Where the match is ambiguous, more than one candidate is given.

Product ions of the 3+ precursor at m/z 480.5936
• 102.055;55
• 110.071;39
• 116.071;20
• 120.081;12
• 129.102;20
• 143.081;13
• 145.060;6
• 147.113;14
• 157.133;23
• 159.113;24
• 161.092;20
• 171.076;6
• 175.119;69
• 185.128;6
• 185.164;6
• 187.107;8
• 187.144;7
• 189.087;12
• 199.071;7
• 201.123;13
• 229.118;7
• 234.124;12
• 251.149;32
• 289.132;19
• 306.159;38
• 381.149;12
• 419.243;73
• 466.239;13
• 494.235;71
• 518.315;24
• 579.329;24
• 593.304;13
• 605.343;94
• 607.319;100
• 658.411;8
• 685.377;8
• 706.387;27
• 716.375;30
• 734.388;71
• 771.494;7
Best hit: LHDGALVESVLMR
Confidence in the match: firm, 99%
Could also be: none in contention
Theoretical neutral mass: 1438.7602 Da; Mass error: -0.9 ppm; Share of listed intensity explained: 80%; Cleavages seen: 9 of 12; Precursor neutral mass: 1438.759 Da; Order not shown by the fragments: L1-H2, D3-A5
Fragment ions: y1 at 175.119, y2 at 306.159, y3 at 419.243, y4 at 518.315, y5 at 605.343, y6 at 734.388, b2 at 251.149, b5 at 494.235, b6 at 607.319, b7 at 706.387, y2-17 at 289.132, y6-18 at 716.375, a5 at 466.239, internal-AL-28 at 157.133, internal-SV-28 at 159.113, internal-AL at 185.128, internal-SV at 187.107, internal-VE-28 at 201.123, internal-VE at 229.118, internal-HDGA at 381.149, Imm-E at 102.055, Imm-H at 110.071

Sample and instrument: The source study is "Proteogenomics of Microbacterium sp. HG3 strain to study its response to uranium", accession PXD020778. The biological material was derived from Microbacterium sp. Sample conditions: strain: HG3. Digest: trypsin. The instrument used was Q Exactive HF.